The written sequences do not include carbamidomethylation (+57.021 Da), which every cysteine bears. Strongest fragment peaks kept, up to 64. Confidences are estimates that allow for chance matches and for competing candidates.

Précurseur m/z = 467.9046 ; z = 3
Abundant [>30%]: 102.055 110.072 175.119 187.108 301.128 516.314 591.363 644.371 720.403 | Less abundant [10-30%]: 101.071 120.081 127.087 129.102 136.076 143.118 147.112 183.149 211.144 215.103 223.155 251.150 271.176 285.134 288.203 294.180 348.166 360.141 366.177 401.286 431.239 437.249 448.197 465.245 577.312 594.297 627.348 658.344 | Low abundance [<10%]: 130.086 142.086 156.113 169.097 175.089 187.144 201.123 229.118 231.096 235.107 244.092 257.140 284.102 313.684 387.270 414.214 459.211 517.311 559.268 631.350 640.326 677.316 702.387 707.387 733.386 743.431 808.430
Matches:
1) HLDVETLYHFK: 0.90
Theoretical neutral mass: 1400.7089 Da; Cleavages seen: 8 of 10; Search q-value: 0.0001; Protein match: Uncharacterized protein (NCU02972, Q1K949); Position in protein: 639-649; Protein's organism: Neurospora crassa; Measured neutral mass: 1400.692 Da; Residues the ladder does not order: H1-L2, E5-T6
Identified fragments: 102.055 imm(E); 110.072 imm(H); 120.081 imm(F); 129.102 y1-H2O+; 130.086 y1-NH3+; 136.076 imm(Y); 147.112 y1+; 223.155 a2+; 251.150 b2+; 294.180 y2+; 348.166 b6++; 366.177 b3+; 414.214 y3-NH3+; 431.239 y3+; 437.249 a4+; 448.197 YHF internal; 465.245 b4+; 677.316 b6-H2O+; 707.387 y5+; 808.430 b7+

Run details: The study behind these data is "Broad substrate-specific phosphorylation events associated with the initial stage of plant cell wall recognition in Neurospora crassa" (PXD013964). The sample derives from Neurospora crassa. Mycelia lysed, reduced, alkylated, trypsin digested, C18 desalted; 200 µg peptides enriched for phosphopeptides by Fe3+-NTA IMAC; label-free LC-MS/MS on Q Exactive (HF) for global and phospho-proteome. The sample: strain: FGSC 2489; genotype: wild type; medium: Vogel's salts, pre-grown on 2% sucrose; treatment: glucomannodextrins; dose: 2 mM; time: 2 minute. Proteins were cut into peptides with trypsin.